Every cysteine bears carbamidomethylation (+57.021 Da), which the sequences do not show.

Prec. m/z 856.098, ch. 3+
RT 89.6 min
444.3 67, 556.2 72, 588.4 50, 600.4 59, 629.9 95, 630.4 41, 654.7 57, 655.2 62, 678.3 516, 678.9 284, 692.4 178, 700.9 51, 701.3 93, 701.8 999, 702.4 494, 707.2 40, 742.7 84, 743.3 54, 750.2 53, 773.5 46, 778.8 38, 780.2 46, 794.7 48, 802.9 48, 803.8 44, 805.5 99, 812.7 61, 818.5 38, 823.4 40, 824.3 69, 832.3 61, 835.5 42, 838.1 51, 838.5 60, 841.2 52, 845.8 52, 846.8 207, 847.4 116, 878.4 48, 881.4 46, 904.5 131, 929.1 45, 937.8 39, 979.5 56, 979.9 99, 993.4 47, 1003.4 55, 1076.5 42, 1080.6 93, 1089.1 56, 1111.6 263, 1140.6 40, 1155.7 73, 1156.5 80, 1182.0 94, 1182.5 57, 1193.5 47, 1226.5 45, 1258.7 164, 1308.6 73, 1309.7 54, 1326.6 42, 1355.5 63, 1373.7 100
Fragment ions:
y6	692.4
y7 +L	805.5
y8 +V	904.5
y12	1258.7
y12²⁺	629.9
y13 +D	1373.7
b13	1308.6
b18²⁺	881.4
b23²⁺	1182.0
y13-H2O²⁺	678.3
b11-H2O	1076.5
b13+i	1309.7
Sequence: QAHNSLGEGVTVDPSAVVLNCTIGK
P(correct): 0.90
Not ruled out: n/a
Elemental formula: C108H180N32O38S; Cleavages seen: 6 of 24; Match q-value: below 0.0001; Source protein: Uncharacterized protein (AB1Y20_017514, A0AB34JNM5); Position in protein: 393-417; Taxon: Prymnesium parvum; Order not fixed by the main ion series: Q1-V12, P14-V17, N20-I23, G24-K25

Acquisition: Sample: Prymnesium parvum. The sample: strain: 12B1; material: lyophilized cell pellet; extract: tryptic peptides (urea/SDS lysate). The sample was digested using trypsin. Recorded with CID fragmentation (instrument: Orbitrap Fusion). Fragment m/z values are accurate only to about 0.5.